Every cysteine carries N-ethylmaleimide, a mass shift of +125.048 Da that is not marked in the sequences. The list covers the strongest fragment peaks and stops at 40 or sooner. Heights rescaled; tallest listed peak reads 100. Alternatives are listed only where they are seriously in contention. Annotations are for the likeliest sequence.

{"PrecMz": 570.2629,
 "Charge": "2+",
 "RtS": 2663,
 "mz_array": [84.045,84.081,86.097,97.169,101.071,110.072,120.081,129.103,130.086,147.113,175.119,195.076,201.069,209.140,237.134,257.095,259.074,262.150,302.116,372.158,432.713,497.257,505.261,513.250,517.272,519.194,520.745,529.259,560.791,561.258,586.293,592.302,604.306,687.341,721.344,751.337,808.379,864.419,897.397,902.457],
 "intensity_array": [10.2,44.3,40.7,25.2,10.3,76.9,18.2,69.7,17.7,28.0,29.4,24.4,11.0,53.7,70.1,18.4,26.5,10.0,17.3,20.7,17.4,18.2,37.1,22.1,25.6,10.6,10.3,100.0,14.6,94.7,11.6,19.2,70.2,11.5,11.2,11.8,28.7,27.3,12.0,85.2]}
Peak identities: {"y1 +R": 175.119, "y5": 517.272, "y6 +S": 604.306, "y7 +M[Oxidation]": 751.337, "y8 +L": 864.419, "y8++": 432.713, "y6-H2O": 586.293, "y7-CH4SO": 687.341, "b2-NH3": 259.074, "b3-NH3": 372.158, "b4-NH3": 519.194, "a1": 101.071, "p-H2O++": 561.258, "imm Q-NH3": 84.045, "imm L/I": 86.097}
Possible sequences: {"QM[Oxidation]LM[Oxidation]SGGIDR": "almost certain"}
Precursor mass error: +0.1 ppm
Bonds covered: 5 of 9
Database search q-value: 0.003
Residues whose order the peaks leave open: Q1-M2, G6-D9

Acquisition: Sample origin: Drosophila melanogaster. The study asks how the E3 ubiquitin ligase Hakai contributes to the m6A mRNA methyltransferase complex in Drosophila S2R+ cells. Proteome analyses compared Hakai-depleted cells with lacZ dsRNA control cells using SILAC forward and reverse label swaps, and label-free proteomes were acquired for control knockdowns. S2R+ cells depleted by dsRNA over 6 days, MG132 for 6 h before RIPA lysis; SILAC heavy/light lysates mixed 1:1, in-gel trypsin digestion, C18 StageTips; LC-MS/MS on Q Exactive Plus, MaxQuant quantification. Conditions of this sample: strain: S2R+; material: cells; genotype: control knockdown (lacZ dsRNA). Digestion was done with trypsin. For these measurements the instrument was Q Exactive Plus and fragmentation was done by HCD.